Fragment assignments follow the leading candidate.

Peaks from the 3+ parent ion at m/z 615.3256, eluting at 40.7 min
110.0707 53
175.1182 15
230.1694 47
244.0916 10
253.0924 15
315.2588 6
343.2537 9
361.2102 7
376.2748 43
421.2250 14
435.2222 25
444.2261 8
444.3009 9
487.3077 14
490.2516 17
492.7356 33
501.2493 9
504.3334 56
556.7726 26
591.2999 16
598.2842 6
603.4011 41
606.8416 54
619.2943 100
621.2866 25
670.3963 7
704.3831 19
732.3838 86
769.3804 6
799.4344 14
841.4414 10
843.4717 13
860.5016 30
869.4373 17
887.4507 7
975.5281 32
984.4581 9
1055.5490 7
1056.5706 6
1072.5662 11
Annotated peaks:
- y1, 376.2748
- y2, 504.3334
- y3, 603.4011
- y5, 860.5016
- y6, 975.5281
- b1, 361.2102
- b2, 490.2516
- b3, 619.2943
- b4, 732.3838
- b5, 869.4373
- b5²⁺, 435.2222
- b6, 984.4581
- b6²⁺, 492.7356
- b8²⁺, 621.2866
- y2-NH3, 487.3077
- y5-NH3, 843.4717
- a3, 591.2999
- a4, 704.3831
- a5, 841.4414
- int N[Deamidated]Q, 244.0916
- int HN[Deamidated], 253.0924
- imm H, 110.0707
- whole tag, 230.1694
Match: [TMT6plex]-MEELHN[Deamidated]QEVQK[TMT6plex]
Est. probability: 99%
Molecular formula: C73[13C]8H132N18[15N]2O26S
Mass error: -0.1 ppm
Share of listed intensity explained: 77%
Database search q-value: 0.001
Measured neutral mass: 1842.955 Da
Stretches of unproven order: Q7-E8

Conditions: Species listed for the study: Homo sapiens and Mus musculus. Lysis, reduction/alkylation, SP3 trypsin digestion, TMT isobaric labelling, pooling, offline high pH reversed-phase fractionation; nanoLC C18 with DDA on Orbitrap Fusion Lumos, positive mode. Sample conditions: method: TMT isobaric labelling, high pH reversed-phase fractionation, nanoLC-MS/MS DDA; fraction: fraction 7. The proteins were cleaved with trypsin. Fragmentation mode: HCD.